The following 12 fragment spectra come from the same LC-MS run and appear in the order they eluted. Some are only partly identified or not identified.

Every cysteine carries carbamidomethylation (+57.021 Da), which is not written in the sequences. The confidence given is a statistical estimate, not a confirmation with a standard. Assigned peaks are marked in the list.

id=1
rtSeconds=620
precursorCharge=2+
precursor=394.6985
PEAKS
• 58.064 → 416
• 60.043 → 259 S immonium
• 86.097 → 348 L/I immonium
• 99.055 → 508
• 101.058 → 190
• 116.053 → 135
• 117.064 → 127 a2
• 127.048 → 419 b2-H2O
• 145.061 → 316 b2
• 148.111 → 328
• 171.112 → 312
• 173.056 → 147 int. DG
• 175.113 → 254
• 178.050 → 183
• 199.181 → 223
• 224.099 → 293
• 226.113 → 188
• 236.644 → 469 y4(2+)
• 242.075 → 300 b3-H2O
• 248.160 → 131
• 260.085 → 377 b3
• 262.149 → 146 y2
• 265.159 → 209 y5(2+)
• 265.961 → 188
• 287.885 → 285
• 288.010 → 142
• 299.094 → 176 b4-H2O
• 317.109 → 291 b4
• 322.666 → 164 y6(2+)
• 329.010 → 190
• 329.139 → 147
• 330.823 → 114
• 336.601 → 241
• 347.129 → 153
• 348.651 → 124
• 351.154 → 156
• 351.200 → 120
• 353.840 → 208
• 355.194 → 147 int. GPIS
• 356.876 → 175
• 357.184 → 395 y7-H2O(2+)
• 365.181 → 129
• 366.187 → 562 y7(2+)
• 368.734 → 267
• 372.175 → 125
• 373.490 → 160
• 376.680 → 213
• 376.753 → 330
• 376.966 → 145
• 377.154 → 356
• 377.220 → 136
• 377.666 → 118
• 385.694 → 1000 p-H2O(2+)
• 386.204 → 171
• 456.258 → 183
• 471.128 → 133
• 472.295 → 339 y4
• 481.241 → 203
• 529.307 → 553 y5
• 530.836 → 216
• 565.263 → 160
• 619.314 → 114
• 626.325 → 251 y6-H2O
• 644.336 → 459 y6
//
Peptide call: GSDGPISR (prob. 0.90)
Mods: none
Mass error: +0.0 ppm

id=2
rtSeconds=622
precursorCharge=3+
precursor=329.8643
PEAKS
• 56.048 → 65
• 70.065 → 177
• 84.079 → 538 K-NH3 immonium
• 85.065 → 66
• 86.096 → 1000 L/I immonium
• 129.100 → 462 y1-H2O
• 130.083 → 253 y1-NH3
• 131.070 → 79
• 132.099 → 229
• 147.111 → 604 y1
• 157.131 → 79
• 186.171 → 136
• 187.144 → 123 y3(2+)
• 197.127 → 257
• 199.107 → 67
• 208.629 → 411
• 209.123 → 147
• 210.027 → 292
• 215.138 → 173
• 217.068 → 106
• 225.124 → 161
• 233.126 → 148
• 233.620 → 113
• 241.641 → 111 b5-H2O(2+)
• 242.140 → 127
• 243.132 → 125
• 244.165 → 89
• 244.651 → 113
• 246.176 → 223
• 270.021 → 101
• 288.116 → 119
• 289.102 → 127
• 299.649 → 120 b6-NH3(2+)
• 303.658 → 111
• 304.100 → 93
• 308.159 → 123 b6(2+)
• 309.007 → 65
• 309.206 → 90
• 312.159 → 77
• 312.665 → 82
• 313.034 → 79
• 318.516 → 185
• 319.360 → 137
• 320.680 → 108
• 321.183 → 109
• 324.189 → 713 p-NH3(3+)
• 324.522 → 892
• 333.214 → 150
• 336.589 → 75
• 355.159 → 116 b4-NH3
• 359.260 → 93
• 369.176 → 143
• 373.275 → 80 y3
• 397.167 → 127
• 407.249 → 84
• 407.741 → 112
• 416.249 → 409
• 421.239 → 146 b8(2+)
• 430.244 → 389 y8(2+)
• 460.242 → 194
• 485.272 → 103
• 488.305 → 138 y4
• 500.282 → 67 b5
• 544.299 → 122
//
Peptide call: KGADKDILK (prob. 0.85)
Mods: none
Mass error: -5.0 ppm

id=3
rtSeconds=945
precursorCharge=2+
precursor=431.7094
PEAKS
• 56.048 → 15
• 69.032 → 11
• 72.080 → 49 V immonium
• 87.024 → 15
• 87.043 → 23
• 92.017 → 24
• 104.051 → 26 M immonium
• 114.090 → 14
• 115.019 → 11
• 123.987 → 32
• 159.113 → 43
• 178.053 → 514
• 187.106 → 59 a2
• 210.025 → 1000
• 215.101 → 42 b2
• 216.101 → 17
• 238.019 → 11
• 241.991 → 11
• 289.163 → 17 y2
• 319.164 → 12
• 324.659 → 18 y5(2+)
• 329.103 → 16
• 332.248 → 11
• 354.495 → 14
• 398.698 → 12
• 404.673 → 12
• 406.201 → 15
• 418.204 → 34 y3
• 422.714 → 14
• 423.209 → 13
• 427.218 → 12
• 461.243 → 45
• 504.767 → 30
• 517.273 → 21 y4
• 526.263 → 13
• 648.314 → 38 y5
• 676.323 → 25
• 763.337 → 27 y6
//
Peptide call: VDMVENR (prob. 0.90)
Mods: none
Mass error: +3.2 ppm

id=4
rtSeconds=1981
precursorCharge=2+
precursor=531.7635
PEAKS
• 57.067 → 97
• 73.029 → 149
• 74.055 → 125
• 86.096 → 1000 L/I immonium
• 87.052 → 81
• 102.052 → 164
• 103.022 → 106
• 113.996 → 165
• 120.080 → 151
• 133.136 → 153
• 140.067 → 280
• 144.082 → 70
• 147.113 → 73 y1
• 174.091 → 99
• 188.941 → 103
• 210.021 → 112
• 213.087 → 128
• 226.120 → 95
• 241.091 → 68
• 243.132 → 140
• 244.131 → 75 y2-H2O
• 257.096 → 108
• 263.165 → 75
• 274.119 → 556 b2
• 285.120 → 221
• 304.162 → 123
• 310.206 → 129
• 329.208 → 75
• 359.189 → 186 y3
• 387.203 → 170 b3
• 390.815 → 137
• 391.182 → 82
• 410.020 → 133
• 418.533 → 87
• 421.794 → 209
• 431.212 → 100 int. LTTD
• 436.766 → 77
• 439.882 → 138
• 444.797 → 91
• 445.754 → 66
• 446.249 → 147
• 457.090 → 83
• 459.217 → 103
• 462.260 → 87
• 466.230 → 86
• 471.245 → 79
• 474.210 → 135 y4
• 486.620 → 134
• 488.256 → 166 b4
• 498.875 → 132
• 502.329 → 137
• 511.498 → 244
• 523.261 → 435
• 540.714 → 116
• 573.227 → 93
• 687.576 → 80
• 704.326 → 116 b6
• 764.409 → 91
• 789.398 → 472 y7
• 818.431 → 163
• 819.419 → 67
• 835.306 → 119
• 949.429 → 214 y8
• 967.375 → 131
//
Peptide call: ICLTTDPDK (prob. 0.99)
Mods: only the fixed ones
Mass error: +5.8 ppm

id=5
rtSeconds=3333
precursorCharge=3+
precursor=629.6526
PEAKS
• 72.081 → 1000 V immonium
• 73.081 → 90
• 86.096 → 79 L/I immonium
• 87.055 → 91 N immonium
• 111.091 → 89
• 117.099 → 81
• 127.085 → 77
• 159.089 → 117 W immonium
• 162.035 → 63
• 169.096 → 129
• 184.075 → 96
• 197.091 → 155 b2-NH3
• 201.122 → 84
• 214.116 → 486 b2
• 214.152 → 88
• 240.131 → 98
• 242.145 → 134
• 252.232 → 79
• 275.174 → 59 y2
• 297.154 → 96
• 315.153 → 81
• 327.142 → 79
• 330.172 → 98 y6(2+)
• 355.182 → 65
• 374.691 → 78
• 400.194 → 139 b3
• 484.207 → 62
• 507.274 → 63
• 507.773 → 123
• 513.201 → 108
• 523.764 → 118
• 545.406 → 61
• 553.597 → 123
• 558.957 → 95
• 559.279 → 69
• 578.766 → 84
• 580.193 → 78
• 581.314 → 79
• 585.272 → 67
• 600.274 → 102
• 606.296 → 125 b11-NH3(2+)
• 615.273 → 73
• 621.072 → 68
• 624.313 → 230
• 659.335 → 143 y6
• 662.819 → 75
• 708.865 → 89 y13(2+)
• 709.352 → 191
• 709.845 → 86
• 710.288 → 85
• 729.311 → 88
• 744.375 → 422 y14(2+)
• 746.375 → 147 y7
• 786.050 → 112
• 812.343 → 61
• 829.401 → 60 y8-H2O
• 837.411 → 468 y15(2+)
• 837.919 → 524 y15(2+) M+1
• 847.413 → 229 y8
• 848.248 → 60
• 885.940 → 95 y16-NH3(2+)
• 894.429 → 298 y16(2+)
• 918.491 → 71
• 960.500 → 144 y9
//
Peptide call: VNWAGYHVITSPSEAQK (prob. 0.99)
Mods: none
Mass error: +2.0 ppm

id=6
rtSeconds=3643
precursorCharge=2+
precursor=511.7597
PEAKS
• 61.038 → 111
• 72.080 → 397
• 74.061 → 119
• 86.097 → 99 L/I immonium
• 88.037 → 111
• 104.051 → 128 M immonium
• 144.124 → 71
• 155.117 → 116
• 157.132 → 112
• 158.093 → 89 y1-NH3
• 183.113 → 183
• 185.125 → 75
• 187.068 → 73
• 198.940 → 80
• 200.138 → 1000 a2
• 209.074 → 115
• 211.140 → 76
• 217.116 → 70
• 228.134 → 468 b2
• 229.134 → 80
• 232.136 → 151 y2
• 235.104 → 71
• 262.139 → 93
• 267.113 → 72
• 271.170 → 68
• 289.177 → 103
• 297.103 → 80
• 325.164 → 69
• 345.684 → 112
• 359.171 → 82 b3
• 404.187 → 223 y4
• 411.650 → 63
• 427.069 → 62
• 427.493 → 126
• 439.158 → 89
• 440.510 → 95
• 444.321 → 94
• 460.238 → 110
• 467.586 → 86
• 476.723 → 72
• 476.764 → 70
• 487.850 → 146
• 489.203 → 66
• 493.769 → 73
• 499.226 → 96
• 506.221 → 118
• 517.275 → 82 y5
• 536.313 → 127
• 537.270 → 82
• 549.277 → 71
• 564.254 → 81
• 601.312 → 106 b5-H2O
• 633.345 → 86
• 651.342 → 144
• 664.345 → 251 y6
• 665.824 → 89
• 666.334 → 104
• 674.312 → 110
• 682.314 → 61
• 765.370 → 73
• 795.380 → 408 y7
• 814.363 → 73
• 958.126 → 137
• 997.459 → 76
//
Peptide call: NIMFLGDGR (prob. 0.99)
Mods: none
Mass error: +3.3 ppm

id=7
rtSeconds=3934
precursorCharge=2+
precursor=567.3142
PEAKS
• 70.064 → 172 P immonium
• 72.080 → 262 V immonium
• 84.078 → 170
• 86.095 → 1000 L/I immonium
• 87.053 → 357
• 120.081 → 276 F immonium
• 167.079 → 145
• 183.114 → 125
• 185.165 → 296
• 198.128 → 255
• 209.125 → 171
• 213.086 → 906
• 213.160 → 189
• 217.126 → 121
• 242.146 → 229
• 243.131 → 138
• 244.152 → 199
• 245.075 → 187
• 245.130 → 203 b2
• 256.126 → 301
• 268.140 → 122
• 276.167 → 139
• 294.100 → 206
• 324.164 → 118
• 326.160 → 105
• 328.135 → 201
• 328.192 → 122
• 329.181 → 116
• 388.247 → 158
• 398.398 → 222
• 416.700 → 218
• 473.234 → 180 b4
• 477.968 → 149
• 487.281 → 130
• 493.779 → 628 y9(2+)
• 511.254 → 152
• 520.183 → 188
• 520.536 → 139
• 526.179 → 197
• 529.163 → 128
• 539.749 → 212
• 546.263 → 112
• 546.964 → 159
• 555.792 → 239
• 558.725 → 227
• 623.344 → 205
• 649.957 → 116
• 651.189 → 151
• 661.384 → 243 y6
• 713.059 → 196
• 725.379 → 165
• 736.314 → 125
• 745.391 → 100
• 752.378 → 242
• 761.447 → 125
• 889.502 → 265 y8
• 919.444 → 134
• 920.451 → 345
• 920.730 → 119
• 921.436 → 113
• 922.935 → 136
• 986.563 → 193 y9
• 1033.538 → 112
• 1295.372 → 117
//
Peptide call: FPDISSVQLK (prob. 0.80)

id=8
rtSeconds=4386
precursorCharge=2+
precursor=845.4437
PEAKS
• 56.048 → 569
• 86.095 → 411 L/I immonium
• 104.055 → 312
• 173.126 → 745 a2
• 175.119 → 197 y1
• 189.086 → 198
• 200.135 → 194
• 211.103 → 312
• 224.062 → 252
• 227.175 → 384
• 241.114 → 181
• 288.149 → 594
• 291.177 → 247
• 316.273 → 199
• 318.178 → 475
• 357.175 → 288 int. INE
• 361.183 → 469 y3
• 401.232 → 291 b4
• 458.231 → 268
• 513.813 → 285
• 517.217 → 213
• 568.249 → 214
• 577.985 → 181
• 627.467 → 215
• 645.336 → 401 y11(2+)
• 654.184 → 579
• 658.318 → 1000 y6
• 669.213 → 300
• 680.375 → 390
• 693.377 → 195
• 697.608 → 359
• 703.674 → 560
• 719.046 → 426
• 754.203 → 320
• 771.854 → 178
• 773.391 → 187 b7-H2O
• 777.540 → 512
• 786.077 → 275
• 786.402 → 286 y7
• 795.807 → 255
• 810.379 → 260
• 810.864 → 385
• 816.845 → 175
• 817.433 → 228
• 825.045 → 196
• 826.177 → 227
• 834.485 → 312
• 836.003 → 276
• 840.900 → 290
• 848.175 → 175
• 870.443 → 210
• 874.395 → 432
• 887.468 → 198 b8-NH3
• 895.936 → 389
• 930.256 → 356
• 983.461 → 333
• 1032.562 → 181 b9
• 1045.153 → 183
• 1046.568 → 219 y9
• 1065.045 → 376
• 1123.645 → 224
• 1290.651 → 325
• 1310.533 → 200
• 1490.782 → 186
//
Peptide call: SLSINEFLKPAEGER (prob. 0.90)
Mods: none
Mass error: -0.3 ppm

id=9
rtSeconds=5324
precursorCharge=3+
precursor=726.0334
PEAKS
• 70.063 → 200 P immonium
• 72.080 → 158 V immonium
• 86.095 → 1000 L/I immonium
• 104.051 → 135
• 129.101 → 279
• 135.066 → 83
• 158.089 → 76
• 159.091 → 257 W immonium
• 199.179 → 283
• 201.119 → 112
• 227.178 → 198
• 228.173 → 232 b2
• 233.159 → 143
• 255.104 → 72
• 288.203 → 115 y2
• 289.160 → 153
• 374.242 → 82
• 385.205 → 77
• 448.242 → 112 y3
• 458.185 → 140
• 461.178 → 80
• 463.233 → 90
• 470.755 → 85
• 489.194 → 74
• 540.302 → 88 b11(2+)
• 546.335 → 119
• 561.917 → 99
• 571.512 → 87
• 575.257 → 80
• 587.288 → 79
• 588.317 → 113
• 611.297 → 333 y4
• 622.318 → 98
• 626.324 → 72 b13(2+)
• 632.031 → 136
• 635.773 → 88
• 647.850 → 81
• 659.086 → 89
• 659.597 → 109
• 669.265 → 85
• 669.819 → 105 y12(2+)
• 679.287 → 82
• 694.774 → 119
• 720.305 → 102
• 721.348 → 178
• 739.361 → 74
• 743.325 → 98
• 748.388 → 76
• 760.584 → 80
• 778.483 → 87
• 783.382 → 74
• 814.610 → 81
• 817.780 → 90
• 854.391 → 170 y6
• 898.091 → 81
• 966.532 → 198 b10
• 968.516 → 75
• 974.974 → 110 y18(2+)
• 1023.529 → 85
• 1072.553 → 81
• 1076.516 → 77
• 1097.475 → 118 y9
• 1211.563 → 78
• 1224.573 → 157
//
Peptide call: VKPDLDGLGALGDAGWYCIR (prob. 0.90)
Mods: only the fixed ones
Mass error: +0.0 ppm

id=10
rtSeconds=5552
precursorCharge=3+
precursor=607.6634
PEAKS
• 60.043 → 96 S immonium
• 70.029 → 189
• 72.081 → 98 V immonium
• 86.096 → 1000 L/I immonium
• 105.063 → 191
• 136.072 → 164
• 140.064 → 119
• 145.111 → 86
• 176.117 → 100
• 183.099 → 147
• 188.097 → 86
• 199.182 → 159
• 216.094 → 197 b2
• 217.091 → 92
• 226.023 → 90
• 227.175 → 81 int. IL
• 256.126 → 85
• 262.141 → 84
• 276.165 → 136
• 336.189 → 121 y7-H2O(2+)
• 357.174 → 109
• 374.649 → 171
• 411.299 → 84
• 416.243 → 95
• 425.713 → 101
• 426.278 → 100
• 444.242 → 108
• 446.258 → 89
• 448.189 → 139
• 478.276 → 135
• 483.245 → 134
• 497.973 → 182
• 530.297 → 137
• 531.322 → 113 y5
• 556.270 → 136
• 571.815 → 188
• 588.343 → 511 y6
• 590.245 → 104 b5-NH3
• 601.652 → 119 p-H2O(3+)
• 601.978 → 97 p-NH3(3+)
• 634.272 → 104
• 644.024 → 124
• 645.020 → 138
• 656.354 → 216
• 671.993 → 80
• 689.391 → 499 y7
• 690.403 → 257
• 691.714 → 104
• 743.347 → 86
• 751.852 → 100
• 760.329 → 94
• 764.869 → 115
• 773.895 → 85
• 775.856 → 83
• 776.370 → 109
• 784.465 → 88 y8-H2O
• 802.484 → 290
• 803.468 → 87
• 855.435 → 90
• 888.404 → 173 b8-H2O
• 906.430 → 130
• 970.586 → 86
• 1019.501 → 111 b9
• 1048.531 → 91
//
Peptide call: SQYLDDIAILTGGTVVR (prob. 0.90)
Mods: none
Mass error: +0.2 ppm

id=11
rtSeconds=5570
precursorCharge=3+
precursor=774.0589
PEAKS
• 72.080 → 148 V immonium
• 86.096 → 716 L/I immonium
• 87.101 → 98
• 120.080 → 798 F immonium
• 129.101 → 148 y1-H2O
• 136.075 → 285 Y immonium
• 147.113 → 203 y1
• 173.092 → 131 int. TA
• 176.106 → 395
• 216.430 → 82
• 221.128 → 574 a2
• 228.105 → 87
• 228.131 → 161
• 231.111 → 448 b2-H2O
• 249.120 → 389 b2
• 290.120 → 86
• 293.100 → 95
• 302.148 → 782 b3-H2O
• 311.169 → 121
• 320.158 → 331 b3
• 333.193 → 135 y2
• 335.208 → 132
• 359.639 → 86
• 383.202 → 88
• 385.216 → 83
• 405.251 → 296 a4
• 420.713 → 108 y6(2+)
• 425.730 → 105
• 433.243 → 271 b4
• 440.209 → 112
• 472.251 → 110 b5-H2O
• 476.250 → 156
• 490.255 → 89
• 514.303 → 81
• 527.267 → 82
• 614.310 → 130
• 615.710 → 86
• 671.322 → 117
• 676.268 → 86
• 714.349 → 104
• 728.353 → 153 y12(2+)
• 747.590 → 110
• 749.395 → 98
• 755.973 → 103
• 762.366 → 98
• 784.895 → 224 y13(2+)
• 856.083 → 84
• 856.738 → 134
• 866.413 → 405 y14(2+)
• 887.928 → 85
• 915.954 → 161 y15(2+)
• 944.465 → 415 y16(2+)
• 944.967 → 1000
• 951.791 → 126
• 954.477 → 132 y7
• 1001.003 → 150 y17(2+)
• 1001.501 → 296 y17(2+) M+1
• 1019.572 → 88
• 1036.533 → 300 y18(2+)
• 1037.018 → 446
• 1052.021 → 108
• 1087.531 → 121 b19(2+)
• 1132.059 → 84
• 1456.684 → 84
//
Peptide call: FTAIGVYLDSEAVNHLEQWK (prob. 0.99)
Mods: none
Mass error: +0.6 ppm

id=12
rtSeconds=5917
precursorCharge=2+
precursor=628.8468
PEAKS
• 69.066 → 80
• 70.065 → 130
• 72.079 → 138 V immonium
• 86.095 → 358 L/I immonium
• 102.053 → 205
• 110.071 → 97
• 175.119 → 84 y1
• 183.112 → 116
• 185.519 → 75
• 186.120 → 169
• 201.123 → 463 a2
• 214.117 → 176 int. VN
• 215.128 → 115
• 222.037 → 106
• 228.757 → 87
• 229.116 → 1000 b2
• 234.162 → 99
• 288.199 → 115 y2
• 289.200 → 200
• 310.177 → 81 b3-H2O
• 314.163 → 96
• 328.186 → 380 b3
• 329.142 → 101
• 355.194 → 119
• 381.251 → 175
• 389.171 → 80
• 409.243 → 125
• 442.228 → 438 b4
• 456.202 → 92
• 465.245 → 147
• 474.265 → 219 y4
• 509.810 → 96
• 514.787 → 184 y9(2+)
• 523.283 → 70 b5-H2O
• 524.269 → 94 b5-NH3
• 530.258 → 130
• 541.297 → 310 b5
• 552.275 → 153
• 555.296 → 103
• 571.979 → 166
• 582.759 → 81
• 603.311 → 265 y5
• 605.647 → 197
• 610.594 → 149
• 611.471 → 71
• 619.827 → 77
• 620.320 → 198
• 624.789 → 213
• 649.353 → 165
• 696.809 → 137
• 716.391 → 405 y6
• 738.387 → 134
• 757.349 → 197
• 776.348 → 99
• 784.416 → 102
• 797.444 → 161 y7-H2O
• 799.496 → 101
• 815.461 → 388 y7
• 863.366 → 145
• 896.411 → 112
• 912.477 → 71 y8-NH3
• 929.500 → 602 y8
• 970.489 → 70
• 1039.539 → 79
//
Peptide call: DLVNVLEDAIR (prob. 0.99)
Mods: none
Mass error: +1.5 ppm

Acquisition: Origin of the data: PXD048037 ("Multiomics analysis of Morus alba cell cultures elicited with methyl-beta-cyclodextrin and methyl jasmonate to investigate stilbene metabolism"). Sample from Morus alba. Recorded for this sample: material: suspension culture cells; extract: total protein, phenol extraction, tryptic digest. Digestion: trypsin. Fragmentation by CID; spectra measured on 6550 iFunnel Q-TOF LC/MS.